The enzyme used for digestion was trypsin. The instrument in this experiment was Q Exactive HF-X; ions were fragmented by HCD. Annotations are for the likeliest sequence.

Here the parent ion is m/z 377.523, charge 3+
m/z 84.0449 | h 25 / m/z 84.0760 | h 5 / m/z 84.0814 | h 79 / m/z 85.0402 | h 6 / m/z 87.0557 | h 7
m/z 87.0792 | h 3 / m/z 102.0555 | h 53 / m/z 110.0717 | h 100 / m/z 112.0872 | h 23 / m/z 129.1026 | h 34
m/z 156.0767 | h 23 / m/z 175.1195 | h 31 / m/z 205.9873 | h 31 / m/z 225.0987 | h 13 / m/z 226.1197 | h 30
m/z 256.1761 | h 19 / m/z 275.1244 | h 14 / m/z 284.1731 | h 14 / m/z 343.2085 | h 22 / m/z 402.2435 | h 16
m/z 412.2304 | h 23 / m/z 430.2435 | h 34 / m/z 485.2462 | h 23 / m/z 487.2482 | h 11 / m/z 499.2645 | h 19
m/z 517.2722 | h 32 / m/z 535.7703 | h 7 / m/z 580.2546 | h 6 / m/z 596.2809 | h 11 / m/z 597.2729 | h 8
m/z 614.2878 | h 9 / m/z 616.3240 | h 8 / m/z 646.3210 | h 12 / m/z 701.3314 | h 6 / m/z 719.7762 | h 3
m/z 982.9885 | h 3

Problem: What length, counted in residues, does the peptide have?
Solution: Residues: 10.

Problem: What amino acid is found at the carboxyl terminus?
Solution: Lysine, i.e. K.

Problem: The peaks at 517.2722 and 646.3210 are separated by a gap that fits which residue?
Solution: The gap is 129.0488, which matches glutamate (E), residue mass 129.0426.

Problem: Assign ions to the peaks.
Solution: 284.1731 y2 +HK; 485.2462 y4 +NS; 614.2878 y5 +E; 256.1761 b2 +RV; 343.2085 b3 +S; 430.2435 b4 +S; 517.2722 b5 +S; 646.3210 b6 +E; 129.1026 y1-H2O; 596.2809 y5-H2O; 412.2304 b4-H2O; 499.2645 b5-H2O; 402.2435 a4; 225.0987 int(SH); 84.0449 immonium E-H2O; 84.0814 immonium K-NH3; 87.0557 immonium N; 102.0555 immonium E; 110.0717 immonium H; 112.0872 immonium R-NH3

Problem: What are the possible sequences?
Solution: RVSSSENSHK
Conf.: confident, 99%
Could also be: none in contention

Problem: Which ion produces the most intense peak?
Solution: The peak at m/z 110.0717 is the ion immonium H, which here means the immonium ion of histidine.

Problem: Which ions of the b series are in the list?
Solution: b2, b3, b4, b5 and b6.

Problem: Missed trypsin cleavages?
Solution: Total missed: 1 (after R1).

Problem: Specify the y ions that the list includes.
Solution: y2, y4 and y5.